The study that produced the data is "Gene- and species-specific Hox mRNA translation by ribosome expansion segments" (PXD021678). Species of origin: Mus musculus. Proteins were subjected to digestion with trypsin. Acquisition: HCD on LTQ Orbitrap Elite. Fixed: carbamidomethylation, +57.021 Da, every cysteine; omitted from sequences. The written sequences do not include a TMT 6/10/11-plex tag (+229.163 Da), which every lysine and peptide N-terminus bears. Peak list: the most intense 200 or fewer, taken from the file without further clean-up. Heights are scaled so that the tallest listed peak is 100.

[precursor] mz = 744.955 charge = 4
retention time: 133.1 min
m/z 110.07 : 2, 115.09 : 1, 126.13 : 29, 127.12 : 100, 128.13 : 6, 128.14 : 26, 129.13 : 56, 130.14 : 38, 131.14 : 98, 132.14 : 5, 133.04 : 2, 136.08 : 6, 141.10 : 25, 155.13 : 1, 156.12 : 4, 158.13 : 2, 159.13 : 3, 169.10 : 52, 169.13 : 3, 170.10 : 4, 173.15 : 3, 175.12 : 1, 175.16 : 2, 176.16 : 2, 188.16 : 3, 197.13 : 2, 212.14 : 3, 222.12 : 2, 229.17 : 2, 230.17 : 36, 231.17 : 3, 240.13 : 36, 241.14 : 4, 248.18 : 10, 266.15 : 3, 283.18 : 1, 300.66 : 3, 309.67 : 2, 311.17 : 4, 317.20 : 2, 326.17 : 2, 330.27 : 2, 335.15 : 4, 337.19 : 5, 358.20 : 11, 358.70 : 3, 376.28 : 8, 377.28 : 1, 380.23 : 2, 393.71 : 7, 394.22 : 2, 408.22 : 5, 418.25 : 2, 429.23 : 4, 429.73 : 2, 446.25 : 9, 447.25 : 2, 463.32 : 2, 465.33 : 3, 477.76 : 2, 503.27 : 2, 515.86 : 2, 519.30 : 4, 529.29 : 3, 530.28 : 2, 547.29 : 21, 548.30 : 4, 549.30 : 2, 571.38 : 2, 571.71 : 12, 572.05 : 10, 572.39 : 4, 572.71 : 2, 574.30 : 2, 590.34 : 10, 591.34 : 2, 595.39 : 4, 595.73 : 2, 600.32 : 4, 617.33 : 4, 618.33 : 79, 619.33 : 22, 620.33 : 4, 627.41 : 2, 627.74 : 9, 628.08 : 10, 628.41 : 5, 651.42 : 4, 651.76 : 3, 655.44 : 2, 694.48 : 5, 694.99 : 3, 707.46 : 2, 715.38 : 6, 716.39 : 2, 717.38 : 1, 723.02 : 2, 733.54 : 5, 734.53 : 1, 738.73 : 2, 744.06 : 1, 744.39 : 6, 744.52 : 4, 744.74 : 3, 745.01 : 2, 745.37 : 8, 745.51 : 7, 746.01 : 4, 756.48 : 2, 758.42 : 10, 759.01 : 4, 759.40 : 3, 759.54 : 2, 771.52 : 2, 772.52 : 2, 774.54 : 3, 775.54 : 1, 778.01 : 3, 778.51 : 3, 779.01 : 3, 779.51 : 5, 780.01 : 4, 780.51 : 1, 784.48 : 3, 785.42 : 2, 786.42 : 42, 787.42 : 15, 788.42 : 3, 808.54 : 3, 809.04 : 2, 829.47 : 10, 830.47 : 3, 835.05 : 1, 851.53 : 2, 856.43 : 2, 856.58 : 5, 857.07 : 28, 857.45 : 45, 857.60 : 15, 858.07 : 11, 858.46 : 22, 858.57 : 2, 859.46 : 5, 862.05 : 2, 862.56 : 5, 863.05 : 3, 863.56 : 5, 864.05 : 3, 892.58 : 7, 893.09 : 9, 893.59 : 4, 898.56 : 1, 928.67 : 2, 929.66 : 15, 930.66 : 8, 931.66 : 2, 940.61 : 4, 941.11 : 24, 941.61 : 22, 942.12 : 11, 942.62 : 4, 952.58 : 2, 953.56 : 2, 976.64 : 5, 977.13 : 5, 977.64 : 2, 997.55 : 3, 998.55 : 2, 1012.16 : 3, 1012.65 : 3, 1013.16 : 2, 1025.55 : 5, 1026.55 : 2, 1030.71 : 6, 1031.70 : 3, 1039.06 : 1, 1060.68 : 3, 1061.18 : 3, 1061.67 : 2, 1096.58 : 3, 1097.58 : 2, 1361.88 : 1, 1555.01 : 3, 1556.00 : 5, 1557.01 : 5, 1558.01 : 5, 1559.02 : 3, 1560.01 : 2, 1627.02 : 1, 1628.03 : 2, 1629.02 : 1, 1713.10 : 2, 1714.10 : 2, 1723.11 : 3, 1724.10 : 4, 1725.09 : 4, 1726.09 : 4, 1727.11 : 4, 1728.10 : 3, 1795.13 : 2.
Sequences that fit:
  SETAPAAPAAPAPVEKTPVKK 99%
Elemental formula: C124[13C]16H234N28[15N]4O37
Explained intensity: 72%
Backbone bonds with an ion: 19 of 20
Source protein: Histone H1.3 (H1-3, P43277)
Location: 2-22
Peak identities:
mz,ion
126.13,reporter ion
127.12,reporter ion
128.13,reporter ion
128.14,reporter ion
129.13,reporter ion
130.14,reporter ion
131.14,reporter ion
132.14,reporter ion iso1
141.10,AP-CO internal
169.10,AP internal
169.13,PV-CO internal
170.10,AP internal iso1
197.13,PV internal
230.17,whole tag
231.17,whole tag iso1
240.13,APA internal
241.14,APA internal iso1
266.15,PAP internal
311.17,APAA internal
317.20,b(1)
326.17,PVE internal
337.19,PAAP internal
376.28,y(1)
377.28,y(1) iso1
408.22,PAAPA internal
418.25,a(2)
446.25,b(2)
447.25,b(2) iso1
463.32,y(6)³⁺
465.33,y(4)²⁺
515.86,y(5)²⁺
519.30,a(3)
529.29,b(3)-H2O
547.29,b(3)
548.30,b(3) iso1
549.30,b(3) iso2
571.71,y(9)³⁺
572.05,y(9)³⁺ iso1
572.39,y(9)³⁺ iso2
590.34,a(4)
591.34,a(4) iso1
595.39,y(10)³⁺
595.73,y(10)³⁺ iso1
600.32,b(4)-H2O
618.33,b(4)
619.33,b(4) iso1
620.33,b(4) iso2
627.74,y(11)³⁺
628.08,y(11)³⁺ iso1
628.41,y(11)³⁺ iso2
651.42,y(12)³⁺
651.76,y(12)³⁺ iso1
655.44,KTPV internal
694.48,y(6)²⁺
694.99,y(6)²⁺ iso1
707.46,y(14)³⁺
715.38,b(5)
716.39,b(5) iso1
733.54,y(2)
734.53,y(2) iso1
758.42,a(6)
759.01,y(7)²⁺
784.48,PVEKT internal
786.42,b(6)
787.42,b(6) iso1
788.42,b(6) iso2
808.54,y(8)²⁺
809.04,y(8)²⁺ iso1
857.07,y(9)²⁺
892.58,y(10)²⁺
893.09,y(10)²⁺ iso1
893.59,y(10)²⁺ iso2
929.66,y(4)
930.66,y(4) iso1
931.66,y(4) iso2
941.11,y(11)²⁺
941.61,y(11)²⁺ iso1
942.12,y(11)²⁺ iso2
942.62,y(11)²⁺ iso3
976.64,y(12)²⁺
997.55,a(9)
998.55,a(9) iso1
1012.16,y(13)²⁺
1025.55,b(9)
1026.55,b(9) iso1
1030.71,y(5)
1031.70,y(5) iso1
1060.68,y(14)²⁺
1061.18,y(14)²⁺ iso1
1096.58,b(10)
1097.58,b(10) iso1